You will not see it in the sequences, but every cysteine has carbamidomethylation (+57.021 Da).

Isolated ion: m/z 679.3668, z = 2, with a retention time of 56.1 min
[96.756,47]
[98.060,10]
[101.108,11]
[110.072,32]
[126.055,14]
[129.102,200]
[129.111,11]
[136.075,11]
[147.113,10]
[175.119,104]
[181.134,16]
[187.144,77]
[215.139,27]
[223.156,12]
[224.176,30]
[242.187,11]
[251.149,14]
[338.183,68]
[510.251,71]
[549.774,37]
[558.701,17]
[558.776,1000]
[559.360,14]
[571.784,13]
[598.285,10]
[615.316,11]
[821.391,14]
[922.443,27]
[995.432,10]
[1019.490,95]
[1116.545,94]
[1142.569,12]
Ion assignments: 175.119 y1 +R, 821.391 y7, 922.443 y8 +T, 1019.490 y9 +P, 510.251 y9++, 1116.545 y10 +P, 558.776 y10++, 615.316 y11++ +L, 242.187 b2 +KL, 549.774 y10-H2O++, 224.176 b2-H2O, 101.108 a1
Potential peptides:
1. KLPPTSATCQVR (0.99)
Theoretical neutral mass: 1356.7184 Da
Error: +0.5 ppm
Backbone bonds with an ion: 6 of 11
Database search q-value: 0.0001
Source protein: MAM domain-containing protein (TRIADDRAFT_64188, B3S5U0)

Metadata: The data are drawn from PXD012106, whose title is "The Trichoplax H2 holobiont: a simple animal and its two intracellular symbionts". Derived from Trichoplax sp. H2. Recorded for this sample: material: whole animals. Protein cleavage by trypsin. Spectra were recorded on Q Exactive using HCD fragmentation.